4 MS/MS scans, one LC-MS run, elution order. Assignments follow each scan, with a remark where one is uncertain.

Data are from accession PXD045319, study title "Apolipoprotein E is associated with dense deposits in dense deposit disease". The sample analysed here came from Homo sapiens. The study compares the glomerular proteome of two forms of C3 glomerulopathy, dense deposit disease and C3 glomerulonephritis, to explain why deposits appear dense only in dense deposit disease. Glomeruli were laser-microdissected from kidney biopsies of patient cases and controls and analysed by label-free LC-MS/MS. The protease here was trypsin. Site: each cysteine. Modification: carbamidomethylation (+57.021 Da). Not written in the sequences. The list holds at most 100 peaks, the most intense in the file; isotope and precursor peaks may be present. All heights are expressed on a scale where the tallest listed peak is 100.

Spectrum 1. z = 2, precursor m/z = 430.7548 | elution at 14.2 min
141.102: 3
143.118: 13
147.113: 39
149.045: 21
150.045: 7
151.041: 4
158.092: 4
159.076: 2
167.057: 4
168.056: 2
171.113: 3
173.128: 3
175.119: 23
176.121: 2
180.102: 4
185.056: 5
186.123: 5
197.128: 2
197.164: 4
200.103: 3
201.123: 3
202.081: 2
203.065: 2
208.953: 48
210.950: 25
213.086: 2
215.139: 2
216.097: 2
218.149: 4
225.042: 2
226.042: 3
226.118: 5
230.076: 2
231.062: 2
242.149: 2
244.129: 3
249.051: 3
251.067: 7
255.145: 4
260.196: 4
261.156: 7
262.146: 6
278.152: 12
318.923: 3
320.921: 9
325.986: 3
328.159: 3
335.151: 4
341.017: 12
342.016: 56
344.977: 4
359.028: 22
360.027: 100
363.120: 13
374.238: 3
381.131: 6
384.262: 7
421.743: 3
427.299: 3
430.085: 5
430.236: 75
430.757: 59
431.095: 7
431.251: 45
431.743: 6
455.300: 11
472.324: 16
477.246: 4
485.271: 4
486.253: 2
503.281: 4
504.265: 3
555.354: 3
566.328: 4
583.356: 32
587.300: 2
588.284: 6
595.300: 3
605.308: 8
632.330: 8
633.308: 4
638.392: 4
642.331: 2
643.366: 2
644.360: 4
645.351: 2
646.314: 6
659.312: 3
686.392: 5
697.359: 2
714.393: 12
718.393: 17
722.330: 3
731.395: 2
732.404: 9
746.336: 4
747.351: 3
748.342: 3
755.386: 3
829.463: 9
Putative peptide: K(me)LQAQMK (90%)
Theoretical neutral mass: 859.4950 Da
Peak labels: y1 at 147.11, y2 at 278.15, internal-QAQ at 328.16, b3 at 384.26, precursor-H2O++ at 421.74, a4 at 427.30, precursor++ at 430.76, b4 at 455.30, y4 at 477.25, b5-NH3 at 566.33, b5 at 583.36, y5-NH3 at 588.28, y5 at 605.31, b6-NH3 at 697.36, b6 at 714.39, y6 at 718.39

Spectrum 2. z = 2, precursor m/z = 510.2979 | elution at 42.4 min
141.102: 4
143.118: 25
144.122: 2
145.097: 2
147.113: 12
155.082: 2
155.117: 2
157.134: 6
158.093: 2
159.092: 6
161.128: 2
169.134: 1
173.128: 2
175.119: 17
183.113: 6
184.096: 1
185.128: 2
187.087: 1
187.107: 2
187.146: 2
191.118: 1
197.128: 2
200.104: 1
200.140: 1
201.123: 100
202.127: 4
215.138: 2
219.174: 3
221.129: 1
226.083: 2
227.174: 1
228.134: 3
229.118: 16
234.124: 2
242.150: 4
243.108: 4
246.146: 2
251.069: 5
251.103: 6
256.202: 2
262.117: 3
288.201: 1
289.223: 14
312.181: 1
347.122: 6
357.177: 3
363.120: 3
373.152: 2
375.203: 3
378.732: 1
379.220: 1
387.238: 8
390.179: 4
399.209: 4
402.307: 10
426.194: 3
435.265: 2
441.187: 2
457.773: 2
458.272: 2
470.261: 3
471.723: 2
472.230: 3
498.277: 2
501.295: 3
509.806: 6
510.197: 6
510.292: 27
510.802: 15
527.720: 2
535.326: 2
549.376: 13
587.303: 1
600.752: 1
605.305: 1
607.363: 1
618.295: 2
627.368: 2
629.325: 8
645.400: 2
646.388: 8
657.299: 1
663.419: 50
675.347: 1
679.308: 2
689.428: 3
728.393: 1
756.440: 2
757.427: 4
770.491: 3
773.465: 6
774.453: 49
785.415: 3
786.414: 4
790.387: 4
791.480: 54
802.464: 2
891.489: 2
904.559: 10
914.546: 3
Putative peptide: DLQNFLK(me)K (70%); or DLQNFLKK(me) (20%)
Same sequence; the site is what is uncertain.
Organism: Homo sapiens
Peak labels (best match): y1 at 147.11, a2 at 201.12, a2 13C at 202.13, b2 at 229.12, internal-NF-CO at 234.12, internal-LQ at 242.15, internal-QN at 243.11, internal-LK(me) at 256.20, internal-NF at 262.12, y2 at 289.22, b3 at 357.18, internal-NFL at 375.20, internal-QNF at 390.18, y3 at 402.31, precursor-H2O++ at 501.30, y4 at 549.38, y5-NH3 at 646.39, y5 at 663.42, y6-NH3 at 774.45, y6 at 791.48, y7 at 904.56

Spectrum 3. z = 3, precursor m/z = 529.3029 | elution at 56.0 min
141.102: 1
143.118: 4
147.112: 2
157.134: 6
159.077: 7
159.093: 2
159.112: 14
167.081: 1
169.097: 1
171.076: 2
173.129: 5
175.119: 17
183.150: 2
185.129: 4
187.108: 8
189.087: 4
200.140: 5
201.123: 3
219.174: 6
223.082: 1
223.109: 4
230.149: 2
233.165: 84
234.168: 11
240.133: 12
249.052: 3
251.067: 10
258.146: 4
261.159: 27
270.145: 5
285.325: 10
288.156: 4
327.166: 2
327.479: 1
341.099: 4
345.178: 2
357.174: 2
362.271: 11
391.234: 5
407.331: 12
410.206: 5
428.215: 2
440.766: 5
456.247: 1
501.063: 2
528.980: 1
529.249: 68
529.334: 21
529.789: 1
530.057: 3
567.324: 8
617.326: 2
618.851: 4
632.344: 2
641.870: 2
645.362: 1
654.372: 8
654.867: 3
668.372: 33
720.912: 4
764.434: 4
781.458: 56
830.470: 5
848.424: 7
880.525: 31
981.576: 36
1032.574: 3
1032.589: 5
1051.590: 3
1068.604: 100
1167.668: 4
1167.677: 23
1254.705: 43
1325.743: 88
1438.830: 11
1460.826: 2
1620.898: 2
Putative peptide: FLASVSTVLTSK(me)YR (85%)
Theoretical neutral mass: 1584.8875 Da | Organism: Homo sapiens
Peak labels: internal-LA-CO at 157.13, internal-AS at 159.08, internal-SV-CO at 159.11, internal-SV-H2O at 169.10, internal-ST-H2O at 171.08, internal-TV-CO at 173.13, y1 at 175.12, internal-LA at 185.13, internal-SV at 187.11, internal-ST at 189.09, internal-TV at 201.12, internal-SK(me) at 230.15, a2 at 233.17, a2 13C at 234.17, internal-ASV-H2O at 240.13, internal-ASV at 258.15, b2 at 261.16, internal-VST-H2O at 270.15, internal-VST at 288.16, internal-ASVS at 345.18, y6++ at 391.23, y7++ at 440.77, y4 at 567.32, y11-H2O++ at 618.85, y12-H2O++ at 654.37, y5 at 668.37, y6-NH3 at 764.43, y6 at 781.46, y7 at 880.53, y8 at 981.58, y9 at 1068.60, y10 at 1167.68, y11 at 1254.71, y12 at 1325.74, y13 at 1438.83

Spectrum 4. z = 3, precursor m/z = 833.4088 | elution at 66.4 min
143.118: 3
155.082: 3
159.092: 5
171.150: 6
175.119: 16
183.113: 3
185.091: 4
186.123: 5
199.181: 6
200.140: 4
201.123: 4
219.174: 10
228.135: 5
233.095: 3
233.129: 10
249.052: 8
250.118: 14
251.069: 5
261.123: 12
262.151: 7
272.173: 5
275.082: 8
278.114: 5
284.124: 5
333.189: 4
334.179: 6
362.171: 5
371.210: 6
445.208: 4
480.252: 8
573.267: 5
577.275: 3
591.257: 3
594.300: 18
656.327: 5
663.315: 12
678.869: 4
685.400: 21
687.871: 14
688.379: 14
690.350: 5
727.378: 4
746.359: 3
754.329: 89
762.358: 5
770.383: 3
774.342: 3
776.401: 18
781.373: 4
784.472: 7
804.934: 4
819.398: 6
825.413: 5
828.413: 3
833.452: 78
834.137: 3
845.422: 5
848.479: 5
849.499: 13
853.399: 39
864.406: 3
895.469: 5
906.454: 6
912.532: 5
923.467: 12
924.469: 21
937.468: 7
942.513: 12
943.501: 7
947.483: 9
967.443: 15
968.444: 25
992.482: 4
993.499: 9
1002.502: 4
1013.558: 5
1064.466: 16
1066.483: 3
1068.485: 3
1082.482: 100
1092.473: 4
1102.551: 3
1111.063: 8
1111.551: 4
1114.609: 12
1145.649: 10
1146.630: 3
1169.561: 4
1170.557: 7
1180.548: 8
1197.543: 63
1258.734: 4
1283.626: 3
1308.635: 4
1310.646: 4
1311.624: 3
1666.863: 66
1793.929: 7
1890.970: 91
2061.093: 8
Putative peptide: none found